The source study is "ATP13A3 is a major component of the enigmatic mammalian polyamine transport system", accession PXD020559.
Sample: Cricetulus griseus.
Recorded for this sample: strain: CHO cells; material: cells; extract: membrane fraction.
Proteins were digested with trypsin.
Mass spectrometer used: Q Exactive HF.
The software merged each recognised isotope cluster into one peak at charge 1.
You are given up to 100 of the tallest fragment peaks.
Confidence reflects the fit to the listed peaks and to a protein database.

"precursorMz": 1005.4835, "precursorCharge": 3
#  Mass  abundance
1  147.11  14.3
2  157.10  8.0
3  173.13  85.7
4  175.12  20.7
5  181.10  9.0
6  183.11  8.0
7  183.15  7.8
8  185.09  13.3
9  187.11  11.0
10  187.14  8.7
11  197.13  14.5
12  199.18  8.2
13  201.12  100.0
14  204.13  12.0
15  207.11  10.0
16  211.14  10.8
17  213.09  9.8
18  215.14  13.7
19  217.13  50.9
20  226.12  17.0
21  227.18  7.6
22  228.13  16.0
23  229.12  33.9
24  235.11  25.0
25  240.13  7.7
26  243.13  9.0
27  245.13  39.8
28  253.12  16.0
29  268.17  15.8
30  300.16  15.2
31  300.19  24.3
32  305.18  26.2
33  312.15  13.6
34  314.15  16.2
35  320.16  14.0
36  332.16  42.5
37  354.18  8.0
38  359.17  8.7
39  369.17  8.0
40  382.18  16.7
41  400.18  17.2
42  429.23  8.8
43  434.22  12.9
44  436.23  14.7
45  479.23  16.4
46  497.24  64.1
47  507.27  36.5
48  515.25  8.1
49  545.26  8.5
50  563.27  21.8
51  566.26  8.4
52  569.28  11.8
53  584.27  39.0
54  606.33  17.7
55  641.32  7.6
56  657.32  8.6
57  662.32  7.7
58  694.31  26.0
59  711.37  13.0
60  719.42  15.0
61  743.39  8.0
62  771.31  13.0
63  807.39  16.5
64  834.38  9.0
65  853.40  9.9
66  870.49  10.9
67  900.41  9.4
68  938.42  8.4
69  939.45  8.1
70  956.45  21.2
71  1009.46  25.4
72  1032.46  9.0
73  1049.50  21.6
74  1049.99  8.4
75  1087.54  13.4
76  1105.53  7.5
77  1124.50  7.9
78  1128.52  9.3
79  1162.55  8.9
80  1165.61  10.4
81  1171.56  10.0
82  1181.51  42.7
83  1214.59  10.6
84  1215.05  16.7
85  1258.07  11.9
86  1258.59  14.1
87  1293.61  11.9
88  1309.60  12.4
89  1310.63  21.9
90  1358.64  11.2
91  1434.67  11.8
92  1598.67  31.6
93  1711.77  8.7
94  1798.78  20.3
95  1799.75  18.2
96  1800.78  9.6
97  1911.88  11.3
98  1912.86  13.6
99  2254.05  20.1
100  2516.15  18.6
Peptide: SLVEASSSGVSVLSLC[Carbamidomethyl]EKGDAMIMEETGK
Match confidence: 0.99
Not ruled out: -
Formula: C124H212N32O48S3 | Monoisotopic mass: 3013.4294 Da | Mass error: -0.2 ppm | Bond coverage: 23 of 28 | Source protein: Proliferation-associated protein 2G4 (Pa2g4, G3HRK0) | Location: 34-62 | Protein's organism: Cricetulus griseus | Measured neutral mass: 3013.429 Da | Residues whose order the peaks leave open: S1-L2, G9-V10, S11-V12, C16-E17
Ions assigned: 147.11 -> y1 +K | 204.13 -> y2 +G | 305.18 -> y3 +T | 434.22 -> y4 +E | 563.27 -> y5 +E | 694.31 -> y6 +M | 807.39 -> y7 +I | 938.42 -> y8 +M | 1009.46 -> y9 +A | 1124.50 -> y10 +D | 1181.51 -> y11 +G | 1309.60 -> y12 +K | 1598.67 -> y14 +C[Carbamidomethyl]E | 1711.77 -> y15 +L | 1798.78 -> y16 +S | 1911.88 -> y17 +L | 956.45 -> y17^2+ | 1049.50 -> y19^2+ +SV | 2254.05 -> y21 +GV | 1214.59 -> y23^2+ +SS | 1258.07 -> y24^2+ +S | 1293.61 -> y25^2+ +A | 201.12 -> b2 +SL | 300.19 -> b3 +V | 429.23 -> b4 +E | 1434.67 -> b28^2+ | 187.11 -> y2-17 | 545.26 -> y5-18 | 1162.55 -> y22-17^2+ | 183.11 -> b2-18 | 173.13 -> a2 | 300.16 -> internal-VEA